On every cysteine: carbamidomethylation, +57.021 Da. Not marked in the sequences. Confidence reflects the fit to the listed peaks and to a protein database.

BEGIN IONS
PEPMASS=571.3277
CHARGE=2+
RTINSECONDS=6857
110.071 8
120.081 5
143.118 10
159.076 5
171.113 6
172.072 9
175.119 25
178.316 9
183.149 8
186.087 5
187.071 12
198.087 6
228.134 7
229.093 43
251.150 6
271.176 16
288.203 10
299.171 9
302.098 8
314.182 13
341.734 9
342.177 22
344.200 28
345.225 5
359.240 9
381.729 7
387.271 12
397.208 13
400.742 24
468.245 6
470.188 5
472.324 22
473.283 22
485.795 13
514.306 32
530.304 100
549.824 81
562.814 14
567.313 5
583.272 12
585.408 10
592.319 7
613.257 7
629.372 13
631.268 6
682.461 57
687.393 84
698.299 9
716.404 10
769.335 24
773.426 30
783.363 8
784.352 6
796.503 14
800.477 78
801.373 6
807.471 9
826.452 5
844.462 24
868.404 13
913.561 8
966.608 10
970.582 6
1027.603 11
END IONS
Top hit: [Carbamyl]-AGGILHYVLR - strong
Modified residues: carbamylation on the N-terminus
Formula: C52H84N16O13
Bonds covered: 9 of 9
Observed mass: 1140.641 Da
Residues whose order the peaks leave open: none
Interpreted peaks:
ion	m/z
y1	175.119
y2	288.203
y3	387.271
y5	687.393
y5 2+	344.200
y6	800.477
y6 2+	400.742
y7	913.561
y8	970.582
y8 2+	485.795
y9	1027.603
y9 2+	514.306
b2	172.072
b3	229.093
b4	342.177
b6	592.319
y2-NH3	271.176
a4	314.182
precursor-NH3 2+	562.814
int(GI-CO)	143.118
int(GI)	171.113
int(GGI)	228.134
int(LH)	251.150
imm(H)	110.071

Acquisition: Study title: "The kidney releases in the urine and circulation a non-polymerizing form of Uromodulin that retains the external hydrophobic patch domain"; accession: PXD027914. Sample details: organism: Homo sapiens; method: Orbitrap Fusion Lumos, trypsin digest, EThcD. The proteins underwent trypsin digestion. Fragmentation technique: HCD.